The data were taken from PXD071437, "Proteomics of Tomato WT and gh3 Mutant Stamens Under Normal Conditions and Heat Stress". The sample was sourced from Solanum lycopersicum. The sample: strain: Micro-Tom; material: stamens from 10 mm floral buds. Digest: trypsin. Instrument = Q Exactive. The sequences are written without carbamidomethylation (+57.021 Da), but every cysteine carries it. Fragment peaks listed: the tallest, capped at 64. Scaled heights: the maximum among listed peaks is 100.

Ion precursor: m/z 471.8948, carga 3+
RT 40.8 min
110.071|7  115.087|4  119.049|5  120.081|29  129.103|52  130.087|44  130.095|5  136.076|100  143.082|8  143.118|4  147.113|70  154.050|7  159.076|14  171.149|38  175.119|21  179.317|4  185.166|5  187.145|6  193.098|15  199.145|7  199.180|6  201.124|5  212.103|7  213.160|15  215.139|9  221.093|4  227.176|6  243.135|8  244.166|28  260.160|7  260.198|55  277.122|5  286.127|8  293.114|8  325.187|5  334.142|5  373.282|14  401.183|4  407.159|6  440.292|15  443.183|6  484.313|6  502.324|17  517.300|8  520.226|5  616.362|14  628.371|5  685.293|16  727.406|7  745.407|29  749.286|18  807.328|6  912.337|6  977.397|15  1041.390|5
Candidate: SM[+15.9949]REDGGYEIIK (near certain, 99%)
Modified residues: oxidation on M2 | Monoisotopic mass: 1412.6606 Da | Mass error: +1.4 ppm | Share of listed intensity explained: 59% | Backbone bonds with an ion: 6 of 11 | From protein: Glutamine synthetase (LOC101261030, A0A3Q7GIP0) | Position in protein: 256-267 | Organism: Solanum lycopersicum | Precursor neutral mass: 1412.663 Da | Residues whose order the peaks leave open: S1-E4, D5-G7
Fragment ions: 147.113 y(1); 260.198 y(2); 373.282 y(3); 187.145 y(3)++; 502.324 y(4); 520.226 b(4); 749.286 b(7); 912.337 b(8); 1041.390 b(9); 129.103 y(1)-H2O; 130.087 y(1)-NH3; 484.313 y(4)-H2O; 685.293 b(7)-CH4SO; 977.397 b(9)-CH4SO; 193.098 GY-CO internal; 199.180 II-CO internal; 215.139 EI-CO internal; 221.093 GY internal; 227.176 II internal; 243.135 EI internal; 293.114 YE internal; 407.159 GGYE internal; 136.076 imm Y